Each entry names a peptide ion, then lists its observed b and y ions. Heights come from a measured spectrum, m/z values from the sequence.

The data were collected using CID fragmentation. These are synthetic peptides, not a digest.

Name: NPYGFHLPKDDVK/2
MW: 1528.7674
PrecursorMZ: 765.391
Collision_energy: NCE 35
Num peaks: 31
246.181 18 y2
358.661 11 b6^2
361.208 7 y3
375.166 8 b3
415.203 6 b7^2
432.188 7 b4
463.730 3 b8^2
476.235 8 y4
527.777 4 b9^2
549.801 4 y9^2
578.311 14 y10^2
579.256 7 b5
585.291 4 b10^2
604.330 4 y5
642.804 15 b11^2
659.843 61 y11^2
692.338 31 b12^2
701.383 100 y6
708.370 32 y12^2
716.315 26 b6
814.467 22 y7
829.399 61 b7
926.452 3 b8
951.526 24 y8
1054.547 4 b9
1098.594 8 y9
1155.616 40 y10
1169.574 11 b10
1284.601 44 b11
1318.679 6 y11
1383.669 11 b12

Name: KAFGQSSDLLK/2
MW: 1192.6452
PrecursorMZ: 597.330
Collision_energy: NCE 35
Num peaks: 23
200.139 7 b2
260.197 14 y2
347.208 7 b3
373.281 54 y3
404.229 7 b4
411.193 2 b8^2
467.735 1 b9^2
488.308 6 y4
497.764 6 y9^2
524.277 2 b10^2
532.288 7 b5
533.282 5 y10^2
575.340 11 y5
619.320 4 b6
662.372 35 y6
706.352 2 b7
790.430 10 y7
821.379 82 b8
847.452 59 y8
934.463 47 b9
994.520 98 y9
1047.547 69 b10
1065.557 100 y10

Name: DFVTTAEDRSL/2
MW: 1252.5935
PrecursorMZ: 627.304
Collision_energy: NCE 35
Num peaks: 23
219.134 13 y2
263.103 32 b2
362.171 29 b3
375.235 9 y3
396.198 3 y7^2
446.722 5 y8^2
463.219 27 b4
490.262 29 y4
496.256 28 y9^2
518.241 20 b9^2
561.757 35 b10^2
564.266 11 b5
569.791 33 y10^2
619.305 48 y5
635.304 4 b6
690.342 52 y6
764.346 13 b7
791.389 62 y7
879.373 8 b8
892.437 100 y8
991.505 23 y9
1035.474 32 b9
1122.506 10 b10